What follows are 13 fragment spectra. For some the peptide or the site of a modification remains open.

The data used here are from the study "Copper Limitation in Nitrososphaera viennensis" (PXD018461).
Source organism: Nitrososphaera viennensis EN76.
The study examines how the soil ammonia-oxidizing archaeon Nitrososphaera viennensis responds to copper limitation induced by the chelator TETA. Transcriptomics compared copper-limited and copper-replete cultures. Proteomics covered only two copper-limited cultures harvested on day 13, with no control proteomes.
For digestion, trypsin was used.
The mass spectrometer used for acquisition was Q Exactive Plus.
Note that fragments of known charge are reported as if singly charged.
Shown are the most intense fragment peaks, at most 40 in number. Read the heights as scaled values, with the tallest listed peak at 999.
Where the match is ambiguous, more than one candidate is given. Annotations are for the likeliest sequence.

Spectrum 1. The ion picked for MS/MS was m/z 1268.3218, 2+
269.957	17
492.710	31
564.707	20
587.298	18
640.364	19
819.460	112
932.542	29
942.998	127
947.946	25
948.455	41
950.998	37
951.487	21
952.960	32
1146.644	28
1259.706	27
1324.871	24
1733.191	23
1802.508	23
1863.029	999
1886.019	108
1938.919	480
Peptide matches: no confident match

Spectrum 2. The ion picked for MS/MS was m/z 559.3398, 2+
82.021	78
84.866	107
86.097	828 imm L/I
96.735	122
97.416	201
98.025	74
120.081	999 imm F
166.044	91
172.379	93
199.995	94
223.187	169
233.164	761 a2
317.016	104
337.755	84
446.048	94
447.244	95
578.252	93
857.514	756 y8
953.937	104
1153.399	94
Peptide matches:
  FINAISLLAR | 35%
  anything else | 65%

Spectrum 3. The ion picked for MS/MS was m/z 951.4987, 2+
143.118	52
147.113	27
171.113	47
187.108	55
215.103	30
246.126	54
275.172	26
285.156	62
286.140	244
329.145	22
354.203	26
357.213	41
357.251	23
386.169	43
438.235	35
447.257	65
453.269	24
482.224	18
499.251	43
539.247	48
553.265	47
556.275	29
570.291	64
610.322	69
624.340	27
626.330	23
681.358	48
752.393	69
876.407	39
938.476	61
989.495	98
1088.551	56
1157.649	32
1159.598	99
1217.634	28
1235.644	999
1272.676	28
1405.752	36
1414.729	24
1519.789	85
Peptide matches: unidentified

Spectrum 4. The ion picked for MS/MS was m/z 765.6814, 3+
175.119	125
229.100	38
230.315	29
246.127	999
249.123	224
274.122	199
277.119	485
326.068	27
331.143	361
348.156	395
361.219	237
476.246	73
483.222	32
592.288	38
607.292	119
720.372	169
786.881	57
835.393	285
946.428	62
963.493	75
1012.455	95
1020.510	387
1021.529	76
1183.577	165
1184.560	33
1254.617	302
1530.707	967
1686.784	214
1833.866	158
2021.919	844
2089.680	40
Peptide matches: unknown

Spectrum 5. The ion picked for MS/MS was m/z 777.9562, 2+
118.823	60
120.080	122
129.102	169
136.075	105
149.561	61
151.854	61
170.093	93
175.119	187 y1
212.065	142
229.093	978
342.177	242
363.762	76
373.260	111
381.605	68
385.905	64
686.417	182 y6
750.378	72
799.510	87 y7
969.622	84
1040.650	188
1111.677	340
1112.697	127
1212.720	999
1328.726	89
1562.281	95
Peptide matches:
  RERVSQLLDILGR | 80%
  anything else | 20%

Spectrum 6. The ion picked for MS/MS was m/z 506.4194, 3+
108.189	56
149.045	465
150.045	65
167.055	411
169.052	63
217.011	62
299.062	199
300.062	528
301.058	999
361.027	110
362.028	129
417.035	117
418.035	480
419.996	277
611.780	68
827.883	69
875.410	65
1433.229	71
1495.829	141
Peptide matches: no peptide assigned

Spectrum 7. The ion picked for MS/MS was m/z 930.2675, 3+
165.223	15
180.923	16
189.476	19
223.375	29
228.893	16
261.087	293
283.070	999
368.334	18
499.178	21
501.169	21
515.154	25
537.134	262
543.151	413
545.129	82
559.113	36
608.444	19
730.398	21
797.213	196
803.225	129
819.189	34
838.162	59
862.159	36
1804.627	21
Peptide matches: no peptide assigned

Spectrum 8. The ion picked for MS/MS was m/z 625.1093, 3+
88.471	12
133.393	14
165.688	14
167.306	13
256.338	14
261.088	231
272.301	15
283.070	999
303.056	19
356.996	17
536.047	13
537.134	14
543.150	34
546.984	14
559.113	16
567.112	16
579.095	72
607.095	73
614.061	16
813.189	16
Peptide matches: not identified

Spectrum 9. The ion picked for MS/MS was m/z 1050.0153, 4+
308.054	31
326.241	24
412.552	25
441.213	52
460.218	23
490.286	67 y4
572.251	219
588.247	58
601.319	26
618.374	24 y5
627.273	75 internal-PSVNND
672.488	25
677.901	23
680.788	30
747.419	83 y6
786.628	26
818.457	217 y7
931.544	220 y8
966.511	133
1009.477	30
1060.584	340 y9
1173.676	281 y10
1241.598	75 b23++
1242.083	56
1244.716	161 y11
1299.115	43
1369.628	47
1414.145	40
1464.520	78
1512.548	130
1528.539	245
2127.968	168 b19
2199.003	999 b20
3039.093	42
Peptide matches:
  VIESTDSRFTYGRGDEGAWAPSVNNDQALEIAEKTIEK | 90%
Theoretical neutral mass: 4196.0298 Da
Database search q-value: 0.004

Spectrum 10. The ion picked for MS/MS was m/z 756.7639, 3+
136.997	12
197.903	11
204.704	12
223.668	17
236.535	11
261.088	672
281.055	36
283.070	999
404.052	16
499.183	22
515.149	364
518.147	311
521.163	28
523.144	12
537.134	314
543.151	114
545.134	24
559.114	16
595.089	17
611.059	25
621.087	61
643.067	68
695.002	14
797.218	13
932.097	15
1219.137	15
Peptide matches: unassigned

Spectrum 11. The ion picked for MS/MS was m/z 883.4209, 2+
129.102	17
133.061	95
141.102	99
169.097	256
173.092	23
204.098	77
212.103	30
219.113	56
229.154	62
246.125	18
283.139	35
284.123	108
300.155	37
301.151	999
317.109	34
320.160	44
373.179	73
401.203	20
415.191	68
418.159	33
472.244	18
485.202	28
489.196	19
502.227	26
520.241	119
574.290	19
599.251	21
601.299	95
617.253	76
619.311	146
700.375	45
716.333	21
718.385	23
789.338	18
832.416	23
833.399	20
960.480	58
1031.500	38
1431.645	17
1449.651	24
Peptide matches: none found

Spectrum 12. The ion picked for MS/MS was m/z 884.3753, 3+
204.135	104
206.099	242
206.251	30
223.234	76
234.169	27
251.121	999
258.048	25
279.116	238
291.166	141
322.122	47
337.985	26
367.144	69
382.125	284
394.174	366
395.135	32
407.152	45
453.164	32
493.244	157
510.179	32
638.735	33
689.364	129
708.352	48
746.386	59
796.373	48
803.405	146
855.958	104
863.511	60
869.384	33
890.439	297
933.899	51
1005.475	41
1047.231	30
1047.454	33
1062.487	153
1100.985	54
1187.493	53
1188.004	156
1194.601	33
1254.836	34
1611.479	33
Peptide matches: not identified

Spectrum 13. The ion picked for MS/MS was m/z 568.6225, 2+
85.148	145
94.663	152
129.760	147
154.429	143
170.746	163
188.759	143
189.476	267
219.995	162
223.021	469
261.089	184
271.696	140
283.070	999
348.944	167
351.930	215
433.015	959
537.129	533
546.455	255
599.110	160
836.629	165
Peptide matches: unknown